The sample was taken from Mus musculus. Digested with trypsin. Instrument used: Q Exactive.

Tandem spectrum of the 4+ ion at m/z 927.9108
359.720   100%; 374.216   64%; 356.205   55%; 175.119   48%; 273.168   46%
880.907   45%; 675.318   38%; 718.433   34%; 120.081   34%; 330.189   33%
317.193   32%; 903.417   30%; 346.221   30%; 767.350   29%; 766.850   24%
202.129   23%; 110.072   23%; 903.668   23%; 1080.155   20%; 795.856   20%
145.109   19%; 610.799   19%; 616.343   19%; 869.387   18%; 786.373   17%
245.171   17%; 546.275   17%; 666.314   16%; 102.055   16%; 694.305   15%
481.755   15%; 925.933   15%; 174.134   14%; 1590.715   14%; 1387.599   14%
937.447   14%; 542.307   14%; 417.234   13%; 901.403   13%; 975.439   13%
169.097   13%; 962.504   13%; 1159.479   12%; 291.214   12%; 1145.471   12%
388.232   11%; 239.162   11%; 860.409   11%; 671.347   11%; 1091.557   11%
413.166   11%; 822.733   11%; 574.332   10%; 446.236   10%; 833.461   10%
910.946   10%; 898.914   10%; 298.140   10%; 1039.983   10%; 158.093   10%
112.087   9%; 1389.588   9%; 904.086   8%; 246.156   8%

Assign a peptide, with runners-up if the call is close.
(itraq4)-GATPAEDDEDK(itraq4)DIDLFGS(ph)DEEEEDK(itraq4)EAAR
ID confidence: 99%

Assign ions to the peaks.
102.055 is E immonium, 112.087 is R-NH3 immonium, 120.081 is F immonium, 145.109 is whole tag, 158.093 is y1-NH3+, 169.097 is internal PA, 174.134 is a1+, 175.119 is y1+, 202.129 is b1+, 245.171 is a2+, 246.156 is y2+, 273.168 is b2+, 298.140 is internal PAE, 317.193 is y3+, 346.221 is a3+, 356.205 is b3-H2O+, 359.720 is y5++, 374.216 is b3+, 388.232 is internal DK(itraq4), 413.166 is internal PAED, 417.234 is y6++, 446.236 is y4+, 481.755 is y7++, 542.307 is b5+, 546.275 is y8++, 610.799 is y9++, 616.343 is internal DK(itraq4)DI, 666.314 is y10-H2O++, 671.347 is b6+, 675.318 is y10++, 718.433 is y5+, 766.850 is b12++, 767.350 is y12-H3PO4++, 786.373 is b7+, 795.856 is y13-H3PO4++, 833.461 is y6+, 869.387 is y14-H3PO4++, 880.907 is b14++, 901.403 is b8+, 903.417 is parent-H3PO4++++, 903.668 is parent-H3PO4++++ M+1, 925.933 is y15-H3PO4++, 937.447 is b15++, 962.504 is y7+, 1039.983 is y17-H3PO4++, 1145.471 is b10+

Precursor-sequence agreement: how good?
Computed m/z 927.9126, giving -1.9 ppm error.

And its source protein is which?
Elongation factor 1-delta (Eef1d, P57776), residues 145 to 173.